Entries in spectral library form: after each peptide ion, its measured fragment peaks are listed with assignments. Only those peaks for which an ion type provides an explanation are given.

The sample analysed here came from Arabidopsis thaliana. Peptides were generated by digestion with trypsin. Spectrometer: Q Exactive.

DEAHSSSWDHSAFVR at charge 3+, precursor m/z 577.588
159.089; 334 = immonium W
175.118; 292 = y1
209.103; 148 = internal AH
217.085; 367 = a2
225.098; 218 = internal HS
245.077; 352 = b2
349.690; 136 = y6-H2O²⁺
358.696; 327 = y6²⁺
425.177; 175 = a4
453.171; 146 = b4
472.552; 465 = y12³⁺
492.293; 382 = y4
496.233; 395 = y13³⁺
579.325; 829 = y5
596.283; 171 = y10²⁺
630.792; 365 = y11-H2O²⁺
639.794; 999 = y11²⁺
708.324; 327 = y12²⁺
716.380; 431 = y6
743.840; 216 = y13²⁺
831.407; 280 = y7
1015.375; 362 = b9
How sure: 0.99